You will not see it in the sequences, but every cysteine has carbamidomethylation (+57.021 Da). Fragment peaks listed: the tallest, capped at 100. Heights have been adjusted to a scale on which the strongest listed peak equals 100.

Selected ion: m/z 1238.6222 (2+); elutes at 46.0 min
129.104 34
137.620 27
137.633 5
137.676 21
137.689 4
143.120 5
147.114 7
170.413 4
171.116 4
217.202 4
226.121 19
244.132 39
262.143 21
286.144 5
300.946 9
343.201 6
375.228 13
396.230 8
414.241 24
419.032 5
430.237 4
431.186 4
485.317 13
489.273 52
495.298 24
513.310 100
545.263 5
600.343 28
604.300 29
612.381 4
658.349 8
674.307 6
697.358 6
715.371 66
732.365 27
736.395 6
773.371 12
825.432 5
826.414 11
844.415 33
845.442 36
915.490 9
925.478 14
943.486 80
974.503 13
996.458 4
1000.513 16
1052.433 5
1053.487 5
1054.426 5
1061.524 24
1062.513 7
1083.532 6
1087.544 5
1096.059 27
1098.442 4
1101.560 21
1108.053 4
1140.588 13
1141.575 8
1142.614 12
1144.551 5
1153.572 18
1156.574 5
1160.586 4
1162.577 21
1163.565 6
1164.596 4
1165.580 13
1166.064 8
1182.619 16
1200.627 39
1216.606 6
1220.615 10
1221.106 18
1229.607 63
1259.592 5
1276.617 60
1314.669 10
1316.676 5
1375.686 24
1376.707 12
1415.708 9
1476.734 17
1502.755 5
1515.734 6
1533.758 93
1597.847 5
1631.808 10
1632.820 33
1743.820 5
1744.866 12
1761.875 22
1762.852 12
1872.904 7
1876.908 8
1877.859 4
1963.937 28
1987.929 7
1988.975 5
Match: GIDKVSDEVGTVNTSELQDNIDK
Assignment confidence: firm
Modifications: none
Monoisotopic mass: 2475.1977 Da
Error: +13.0 ppm
Backbone bonds with an ion: 21 of 22
Protein: CAP-Gly protein (RAK27_13375, A0AAW9K871)
Position in protein: 153-175
Neutral mass: 2475.230 Da
Order not shown by the fragments: G1-I2
Peak identities:
| m/z | ion |
|---|---|
| 513.31 | b5 |
| 1533.76 | y14 |
| 943.49 | b9 |
| 715.37 | b7 |
| 1229.61 | p-H2O^2 |
| 1276.62 | y11 |
| 489.27 | y4 |
| 244.13 | y2-H2O |
| 1200.63 | b12 |
| 845.44 | y7 |
| 129.10 | y1-H2O |
| 1632.82 | y15 |
| 844.42 | b8 |
| 604.30 | y5 |
| 600.34 | b6 |
| 1963.94 | y18 |
| 732.37 | y6 |
| 1096.06 | y20^2 |
| 1375.69 | y12 |
| 414.24 | b4 |
| 495.30 | b5-H2O |
| 1061.52 | y9 |
| 1761.88 | y16 |
| 1101.56 | b11 |
| 1162.58 | y10 |
| 262.14 | y2 |
| 1153.57 | y21^2 |
| 1476.73 | y13 |
| 1000.51 | b10 |
| 1182.62 | b12-H2O |
| 925.48 | b9-H2O |
| 485.32 | a5 |
| 375.23 | y3 |
| 1744.87 | b17 |
| 1314.67 | b13 |
| 1631.81 | b16 |
| 915.49 | a9 |
| 1415.71 | b14 |
| 1876.91 | y17 |
| 396.23 | b4-H2O |
| 147.11 | y1 |
| 697.36 | b7-H2O |
| 1515.73 | y14-H2O |
| 343.20 | int DKV |
| 1087.54 | y20-NH3^2 |
| 1156.57 | b22-H2O^2 |
| 286.14 | b3 |
| 143.12 | a2 |
| 1259.59 | y11-NH3 |
| 1502.76 | b15 |
| 1108.05 | b21^2 |
| 431.19 | int VSDE |
| 171.12 | b2 |
| 430.24 | int DKVS |

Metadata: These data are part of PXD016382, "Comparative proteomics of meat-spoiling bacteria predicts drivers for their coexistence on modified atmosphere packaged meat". Recorded for this sample: material: bacterial cells; medium: meat simulation medium; time: exponential growth phase. enzyme=trypsin. The fragmentation method was HCD, and the measurements were made on Q Exactive HF-X.